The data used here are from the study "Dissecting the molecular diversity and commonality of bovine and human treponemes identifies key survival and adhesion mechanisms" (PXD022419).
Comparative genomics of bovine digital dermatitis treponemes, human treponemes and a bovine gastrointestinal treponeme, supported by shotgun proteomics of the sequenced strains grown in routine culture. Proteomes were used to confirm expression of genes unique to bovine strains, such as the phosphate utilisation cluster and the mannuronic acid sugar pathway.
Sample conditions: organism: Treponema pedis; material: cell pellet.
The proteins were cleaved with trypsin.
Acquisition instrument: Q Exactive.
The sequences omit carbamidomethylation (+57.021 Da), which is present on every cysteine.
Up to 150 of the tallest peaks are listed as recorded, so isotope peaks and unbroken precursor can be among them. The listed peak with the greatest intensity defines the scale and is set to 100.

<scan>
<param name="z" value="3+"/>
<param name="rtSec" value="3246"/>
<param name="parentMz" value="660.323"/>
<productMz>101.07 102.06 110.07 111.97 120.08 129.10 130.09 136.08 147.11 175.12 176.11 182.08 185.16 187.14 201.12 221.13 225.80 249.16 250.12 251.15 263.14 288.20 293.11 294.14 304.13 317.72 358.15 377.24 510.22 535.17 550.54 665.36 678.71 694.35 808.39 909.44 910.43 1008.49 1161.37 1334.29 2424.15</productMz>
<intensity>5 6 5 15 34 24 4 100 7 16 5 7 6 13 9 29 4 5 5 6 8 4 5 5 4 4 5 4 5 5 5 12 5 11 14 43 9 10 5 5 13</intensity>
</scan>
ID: IHGDSIANYVEDTEFIR
Assignment confidence: high, 99%
Modifications: none
Elemental formula: C87H131N23O30
Calculated monoisotopic mass: 1977.9432 Da
Matched intensity: 58%
Cleavages seen: 9 of 16
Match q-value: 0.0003
From protein: ATP-dependent 6-phosphofructokinase (pfk, S6A5C1)
Position in protein: 25-41
Measured neutral mass: 1977.947 Da
Residues the ladder does not order: I1-H2, G3-S5, I6-A7, E11-D12, T13-F15
Peak identities: 102.06 Imm-E, 110.07 Imm-H, 120.08 Imm-F, 136.08 Imm-Y, 175.12 y1, 201.12 int SI, 251.15 b2, 263.14 int YV, 288.20 y2, 510.22 b5, 665.36 y5, 694.35 b7, 808.39 b8, 909.44 y7, 1008.49 y8